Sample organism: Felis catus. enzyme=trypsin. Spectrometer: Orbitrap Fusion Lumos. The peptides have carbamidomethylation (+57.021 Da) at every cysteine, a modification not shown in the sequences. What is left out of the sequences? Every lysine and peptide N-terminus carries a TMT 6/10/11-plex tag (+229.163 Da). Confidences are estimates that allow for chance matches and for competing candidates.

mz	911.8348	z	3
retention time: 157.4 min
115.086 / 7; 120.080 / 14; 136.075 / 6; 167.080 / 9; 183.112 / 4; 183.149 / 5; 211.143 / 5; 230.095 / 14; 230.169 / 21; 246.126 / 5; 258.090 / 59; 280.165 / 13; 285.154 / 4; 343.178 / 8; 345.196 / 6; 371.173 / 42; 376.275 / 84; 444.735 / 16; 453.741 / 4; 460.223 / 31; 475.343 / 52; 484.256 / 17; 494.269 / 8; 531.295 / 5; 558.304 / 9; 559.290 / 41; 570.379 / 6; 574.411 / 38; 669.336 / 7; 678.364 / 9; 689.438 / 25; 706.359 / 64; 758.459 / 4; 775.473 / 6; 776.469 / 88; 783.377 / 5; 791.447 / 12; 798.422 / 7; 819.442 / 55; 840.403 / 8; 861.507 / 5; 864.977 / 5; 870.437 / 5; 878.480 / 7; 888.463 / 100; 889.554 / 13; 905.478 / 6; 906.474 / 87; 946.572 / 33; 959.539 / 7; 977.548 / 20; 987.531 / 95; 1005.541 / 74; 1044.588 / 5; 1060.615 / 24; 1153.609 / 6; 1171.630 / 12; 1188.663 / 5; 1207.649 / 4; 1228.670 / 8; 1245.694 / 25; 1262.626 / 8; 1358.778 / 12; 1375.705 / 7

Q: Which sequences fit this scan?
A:
* DDVFLSVPCILGQNGISDVVK (secure, 99%)

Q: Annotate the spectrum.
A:
120.08 F immonium
230.10 internal PC-CO
230.17 intact tag
258.09 internal PC
285.15 internal NGI
345.20 b1
371.17 internal PCI
376.28 y1
460.22 b2
475.34 y2
484.26 internal PCIL
531.30 a3
559.29 b3
574.41 y3
669.34 internal PCILGQ
678.36 a4
689.44 y4
706.36 b4
758.46 y5-H2O
776.47 y5
791.45 a5
819.44 b5
864.98 y14^2
878.48 a6
888.46 b6-H2O
889.55 y6
906.47 b6
946.57 y7
977.55 a7
987.53 b7-H2O
1005.54 b7
1060.62 y8
1228.67 y10-NH3
1245.69 y10
1262.63 b9
1358.78 y11
1375.71 b10

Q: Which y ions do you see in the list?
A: y1, y2, y3, y4, y5, y6, y7, y8, y10, y11 and y14.

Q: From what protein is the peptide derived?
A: L-lactate dehydrogenase (LDHA, A0ABI7YCM0), residues 314 to 334.